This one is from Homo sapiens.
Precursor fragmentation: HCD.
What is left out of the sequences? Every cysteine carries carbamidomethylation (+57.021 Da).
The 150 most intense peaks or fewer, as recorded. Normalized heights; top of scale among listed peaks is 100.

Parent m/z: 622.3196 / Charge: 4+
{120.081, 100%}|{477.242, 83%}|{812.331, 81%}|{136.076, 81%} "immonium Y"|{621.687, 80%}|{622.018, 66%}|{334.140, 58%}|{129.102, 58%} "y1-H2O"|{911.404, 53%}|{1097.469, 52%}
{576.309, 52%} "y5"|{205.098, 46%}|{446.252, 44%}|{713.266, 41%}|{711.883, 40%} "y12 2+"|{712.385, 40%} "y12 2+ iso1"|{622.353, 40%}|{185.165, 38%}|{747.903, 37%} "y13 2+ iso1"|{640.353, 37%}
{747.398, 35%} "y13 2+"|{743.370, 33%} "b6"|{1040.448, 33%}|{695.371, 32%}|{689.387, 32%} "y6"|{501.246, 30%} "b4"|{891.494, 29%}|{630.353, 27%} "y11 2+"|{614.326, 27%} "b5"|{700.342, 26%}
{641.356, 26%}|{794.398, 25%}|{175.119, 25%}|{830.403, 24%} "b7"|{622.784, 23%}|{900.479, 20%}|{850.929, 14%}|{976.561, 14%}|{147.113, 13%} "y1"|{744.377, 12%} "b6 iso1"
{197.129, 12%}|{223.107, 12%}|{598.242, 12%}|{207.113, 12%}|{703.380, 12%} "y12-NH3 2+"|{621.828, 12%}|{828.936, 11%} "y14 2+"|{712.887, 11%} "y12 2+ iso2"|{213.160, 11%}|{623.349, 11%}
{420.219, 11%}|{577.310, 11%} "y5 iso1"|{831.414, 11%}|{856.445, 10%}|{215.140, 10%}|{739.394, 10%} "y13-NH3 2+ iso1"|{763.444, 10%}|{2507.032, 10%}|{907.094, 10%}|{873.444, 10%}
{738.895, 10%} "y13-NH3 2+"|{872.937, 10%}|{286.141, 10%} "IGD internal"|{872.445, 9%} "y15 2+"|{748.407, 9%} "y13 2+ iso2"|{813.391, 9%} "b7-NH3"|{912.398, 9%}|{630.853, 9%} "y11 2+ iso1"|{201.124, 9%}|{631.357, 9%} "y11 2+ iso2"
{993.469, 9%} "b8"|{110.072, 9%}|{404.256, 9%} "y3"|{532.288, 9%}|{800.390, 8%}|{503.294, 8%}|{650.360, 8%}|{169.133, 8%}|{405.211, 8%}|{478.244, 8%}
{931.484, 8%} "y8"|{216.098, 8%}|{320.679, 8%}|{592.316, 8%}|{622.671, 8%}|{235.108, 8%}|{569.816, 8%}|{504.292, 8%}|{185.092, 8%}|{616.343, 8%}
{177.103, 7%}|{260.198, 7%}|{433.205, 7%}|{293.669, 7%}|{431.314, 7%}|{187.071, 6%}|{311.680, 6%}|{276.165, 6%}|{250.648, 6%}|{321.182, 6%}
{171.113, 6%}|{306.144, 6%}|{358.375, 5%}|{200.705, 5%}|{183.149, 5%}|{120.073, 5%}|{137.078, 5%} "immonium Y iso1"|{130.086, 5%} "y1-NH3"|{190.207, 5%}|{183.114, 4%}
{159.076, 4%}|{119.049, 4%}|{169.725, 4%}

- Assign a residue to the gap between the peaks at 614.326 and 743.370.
  Gap 129.044: glutamate (E), residue mass 129.043.

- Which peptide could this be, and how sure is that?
  - TRNELESYAYSLKNQIGDKEK [99%]

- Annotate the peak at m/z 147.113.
  Assignment for m/z 147.113: y1, i.e. the last residue (K), charge 1+.

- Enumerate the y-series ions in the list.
  y1, y3, y5, y6, y8, y11, y12, y13, y14 and y15.

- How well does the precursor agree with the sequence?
  Referenced to the computed m/z of 622.3185, the error is +1.8 ppm.

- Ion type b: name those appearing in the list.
  b4, b5, b6, b7 and b8.